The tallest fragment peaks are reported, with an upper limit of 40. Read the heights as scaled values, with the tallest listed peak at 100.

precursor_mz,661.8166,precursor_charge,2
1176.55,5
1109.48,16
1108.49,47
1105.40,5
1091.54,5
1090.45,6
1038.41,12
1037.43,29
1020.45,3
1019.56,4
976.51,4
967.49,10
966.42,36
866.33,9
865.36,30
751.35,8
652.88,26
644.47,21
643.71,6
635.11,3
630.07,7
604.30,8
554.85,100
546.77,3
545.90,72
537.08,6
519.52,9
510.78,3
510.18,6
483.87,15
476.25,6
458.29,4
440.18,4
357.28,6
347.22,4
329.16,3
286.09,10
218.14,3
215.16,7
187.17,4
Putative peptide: TIAATNM(ox)QEEAK
Confidence: 99%
Formula: C53H91N15O22S
Calculated monoisotopic mass: 1321.6184 Da
Precursor mass error: +0.2 ppm
Precursor neutral mass: 1321.619 Da
Order taken from the database: T1-I2
Annotated peaks: {"187.17": "a2+", "215.16": "b2+", "218.14": "y2+", "286.09": "b3+", "347.22": "y3+", "357.28": "b4+", "440.18": "b5-H2O+", "458.29": "b5+", "476.25": "y4+", "483.87": "y8++", "519.52": "y9++", "545.90": "y10-H2O++", "554.85": "y10++", "604.30": "y5+", "652.88": "precursor-H2O++", "751.35": "y6+", "865.36": "y7+", "866.33": "y7+ isotope", "966.42": "y8+", "967.49": "y8+ isotope", "976.51": "b9+", "1019.56": "y9-H2O+", "1037.43": "y9+", "1038.41": "y9+ isotope", "1090.45": "y10-H2O+", "1105.40": "b10+", "1108.49": "y10+", "1109.48": "y10+ isotope", "1176.55": "b11+"}

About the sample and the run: The enzyme used for digestion was trypsin. These are CID spectra acquired on LTQ Orbitrap Velos. Fragment masses are of low resolution, good to about 0.5 m/z.